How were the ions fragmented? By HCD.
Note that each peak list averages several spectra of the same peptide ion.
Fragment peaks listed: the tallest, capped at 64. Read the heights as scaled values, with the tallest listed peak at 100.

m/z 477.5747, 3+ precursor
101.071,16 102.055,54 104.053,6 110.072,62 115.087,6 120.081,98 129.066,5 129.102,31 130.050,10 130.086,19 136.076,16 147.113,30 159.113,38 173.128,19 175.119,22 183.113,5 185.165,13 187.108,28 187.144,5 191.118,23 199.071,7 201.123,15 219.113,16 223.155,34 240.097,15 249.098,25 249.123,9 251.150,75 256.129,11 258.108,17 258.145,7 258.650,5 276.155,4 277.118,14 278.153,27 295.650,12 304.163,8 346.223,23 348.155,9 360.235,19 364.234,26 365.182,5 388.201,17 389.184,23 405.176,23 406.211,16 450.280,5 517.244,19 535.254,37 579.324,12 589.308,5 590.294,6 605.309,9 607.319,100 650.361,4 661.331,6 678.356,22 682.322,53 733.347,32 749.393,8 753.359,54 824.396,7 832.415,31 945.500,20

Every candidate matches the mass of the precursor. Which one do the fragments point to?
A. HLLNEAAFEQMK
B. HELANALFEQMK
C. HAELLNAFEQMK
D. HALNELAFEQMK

The peptide is HLLNEAAFEQMK (A).

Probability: 99%
Marked peaks: 147.113 [y1] | 278.153 [y2] | 406.211 [y3] | 535.254 [y4] | 682.322 [y5] | 753.359 [y6] | 824.396 [y7] | 251.150 [b2] | 364.234 [b3] | 607.319 [b5] | 304.163 [b5 2+] | 678.356 [b6] | 749.393 [b7] | 129.102 [y1-H2O] | 130.086 [y1-NH3] | 388.201 [y3-H2O] | 389.184 [y3-NH3] | 517.244 [y4-H2O] | 346.223 [b3-H2O] | 589.308 [b5-H2O] | 590.294 [b5-NH3] | 295.650 [b5-NH3 2+] | 661.331 [b6-NH3] | 223.155 [a2] | 579.324 [a5] | 650.361 [a6] | 191.118 [AF-CO internal] | 219.113 [AF internal] | 240.097 [EQ-H2O internal] | 249.123 [FE-CO internal] | 258.108 [EQ internal] | 277.118 [FE internal] | 348.155 [AFE internal] | 405.176 [FEQ internal] | 101.071 [immonium Q] | 102.055 [immonium E] | 104.053 [immonium M] | 110.072 [immonium H] | 120.081 [immonium F]